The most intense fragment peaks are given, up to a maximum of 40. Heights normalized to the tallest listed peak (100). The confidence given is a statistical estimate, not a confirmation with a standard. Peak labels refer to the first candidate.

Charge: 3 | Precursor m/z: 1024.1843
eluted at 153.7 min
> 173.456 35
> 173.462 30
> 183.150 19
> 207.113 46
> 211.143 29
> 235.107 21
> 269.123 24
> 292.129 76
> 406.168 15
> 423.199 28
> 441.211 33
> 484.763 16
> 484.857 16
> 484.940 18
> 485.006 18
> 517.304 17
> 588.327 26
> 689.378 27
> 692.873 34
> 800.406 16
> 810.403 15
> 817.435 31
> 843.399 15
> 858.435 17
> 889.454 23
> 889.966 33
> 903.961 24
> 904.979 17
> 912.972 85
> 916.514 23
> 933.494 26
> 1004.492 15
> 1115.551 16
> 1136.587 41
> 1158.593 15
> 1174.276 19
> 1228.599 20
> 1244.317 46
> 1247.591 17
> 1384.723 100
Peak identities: NGP internal at 269.123 | PGNAT internal at 441.211 | y4 at 517.304 | y5 at 588.327 | y6 at 689.378 | y12++ at 692.873 | y7-NH3 at 800.406 | y7 at 817.435 | b8-NH3 at 843.399 | y17-H2O++ at 903.961 | y17++ at 912.972 | y8 at 916.514 | b11-H2O at 1228.599 | y12 at 1384.723
Ranking:
1. YENGPSIVSWIPGNATPEELVQTAEQIK, 0.90
Modified residues: none
Error: +0.5 ppm
Explained intensity: 42%
From protein: Histidine triad (HIT) family protein (ABID13_002138, A0ABV2FWU4)
Neutral mass: 3069.531 Da
Order not shown by the fragments: Y1-I11, P12-T16, P17-L20, E25-K28

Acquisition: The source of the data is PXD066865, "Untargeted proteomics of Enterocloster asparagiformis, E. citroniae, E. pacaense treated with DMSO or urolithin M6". Experimental condition: material: cell lysate; treatment: vehicle (DMSO); time: 4 h. The proteins underwent trypsin digestion. The peptides were measured on Orbitrap Fusion.